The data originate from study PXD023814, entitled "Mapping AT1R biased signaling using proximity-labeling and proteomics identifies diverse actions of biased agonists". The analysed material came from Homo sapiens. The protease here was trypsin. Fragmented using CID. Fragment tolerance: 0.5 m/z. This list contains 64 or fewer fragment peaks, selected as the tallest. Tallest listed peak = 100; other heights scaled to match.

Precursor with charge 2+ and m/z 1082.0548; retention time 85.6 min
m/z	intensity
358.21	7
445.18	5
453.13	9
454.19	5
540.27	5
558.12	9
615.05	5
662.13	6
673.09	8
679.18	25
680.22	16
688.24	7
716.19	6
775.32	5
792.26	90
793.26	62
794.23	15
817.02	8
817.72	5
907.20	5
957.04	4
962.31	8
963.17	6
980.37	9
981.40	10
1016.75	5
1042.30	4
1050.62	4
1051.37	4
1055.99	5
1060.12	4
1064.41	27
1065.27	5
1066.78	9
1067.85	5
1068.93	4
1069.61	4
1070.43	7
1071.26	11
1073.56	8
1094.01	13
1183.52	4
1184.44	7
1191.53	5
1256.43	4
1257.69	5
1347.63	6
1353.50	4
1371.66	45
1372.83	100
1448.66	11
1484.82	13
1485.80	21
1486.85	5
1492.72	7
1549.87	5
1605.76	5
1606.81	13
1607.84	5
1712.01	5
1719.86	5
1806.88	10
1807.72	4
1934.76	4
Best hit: [TMT6plex]-QSLGTTYIYDIPEMFR, 99%
Modifications: a TMT 6/10/11-plex tag on the N-terminus
Share of listed intensity explained: 38%
Cleavages seen: 10 of 15
Protein: Acetyl-CoA carboxylase 1 (ACACA, Q13085)
Residues: 1591-1606
Measured neutral mass: 2162.095 Da
Order not fixed by the main ion series: G4-T5, T6-Y7, P12-E13, M14-R16
Interpreted peaks:
- y6, 792.26
- b10, 1371.66
- y5, 679.18
- b11, 1484.82
- y3, 453.13
- b7, 980.37
- b3, 558.12
- b7-H2O, 962.31
- b1, 358.21
- a5, 688.24
- y8, 1070.43
- b5, 716.19
- y5-NH3, 662.13
- b7-H2O isotope, 963.17
- y7, 907.20
- b3-H2O, 540.27
- y6-NH3, 775.32
- b2, 445.18
- y13, 1605.76
- b10-H2O, 1353.50
- b9, 1256.43
- y9, 1183.52